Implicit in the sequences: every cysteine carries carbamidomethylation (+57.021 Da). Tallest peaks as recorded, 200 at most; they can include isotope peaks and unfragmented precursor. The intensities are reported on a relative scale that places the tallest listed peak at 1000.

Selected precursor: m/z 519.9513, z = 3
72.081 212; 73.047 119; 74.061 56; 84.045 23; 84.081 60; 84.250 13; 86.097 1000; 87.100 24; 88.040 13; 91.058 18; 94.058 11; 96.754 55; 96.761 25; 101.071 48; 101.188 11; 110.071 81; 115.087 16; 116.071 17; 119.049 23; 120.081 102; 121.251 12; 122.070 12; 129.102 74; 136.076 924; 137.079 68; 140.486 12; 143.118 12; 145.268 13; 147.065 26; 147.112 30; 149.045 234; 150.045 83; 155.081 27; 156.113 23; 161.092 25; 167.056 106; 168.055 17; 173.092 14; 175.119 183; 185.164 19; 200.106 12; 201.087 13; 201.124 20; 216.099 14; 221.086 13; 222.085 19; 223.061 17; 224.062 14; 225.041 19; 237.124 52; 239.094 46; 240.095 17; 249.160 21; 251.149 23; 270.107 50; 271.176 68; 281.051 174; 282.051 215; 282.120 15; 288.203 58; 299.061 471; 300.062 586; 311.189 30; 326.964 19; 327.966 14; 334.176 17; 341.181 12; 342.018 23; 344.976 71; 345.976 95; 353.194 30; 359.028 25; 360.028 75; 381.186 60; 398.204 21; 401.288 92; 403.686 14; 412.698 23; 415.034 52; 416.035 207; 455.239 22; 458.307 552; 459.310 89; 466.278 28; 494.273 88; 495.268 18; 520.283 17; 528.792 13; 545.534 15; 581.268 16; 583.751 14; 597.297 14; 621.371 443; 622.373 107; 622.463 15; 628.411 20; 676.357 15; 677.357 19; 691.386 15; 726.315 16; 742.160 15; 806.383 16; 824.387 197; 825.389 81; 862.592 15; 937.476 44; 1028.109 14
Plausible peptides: {"VGSHITGGDIYGIIR": "99%"}
Formula: C69H112N20O21; Error: +0.6 ppm; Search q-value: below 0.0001; Protein match: H(+)-transporting two-sector ATPase (TRIADDRAFT_50246, B3RW75); Location: 123-137; Precursor neutral mass: 1556.832 Da; Residues the ladder does not order: V1-H4, T6-D9
Fragment matches: imm(L/I) (86.10) | imm(Y) (136.08) | y4 (458.31) | y5 (621.37) | imm(V) (72.08) | b9 (824.39) | y1 (175.12) | y5+i (622.37) | y3 (401.29) | y4+i (459.31) | b5 (494.27) | b9+i (825.39) | imm(H) (110.07) | a2 (129.10) | imm(Y)+i (137.08) | y2-NH3 (271.18) | b4 (381.19) | y2 (288.20) | imm(T) (74.06) | b10 (937.48) | a4 (353.19) | y5^2 (311.19) | a5 (466.28) | imm(L/I)+i (87.10) | b9^2 (412.70) | int(HI) (251.15) | int(IYG) (334.18) | b9-H2O (806.38) | int(GSH) (282.12) | int(TGG) (216.10) | imm(D) (88.04)

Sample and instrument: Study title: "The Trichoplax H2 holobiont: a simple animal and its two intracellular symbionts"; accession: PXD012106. The origin of the sample is Trichoplax sp. H2. The sample: material: whole animals. Protease: trypsin. For these measurements the instrument was Q Exactive and fragmentation was done by HCD.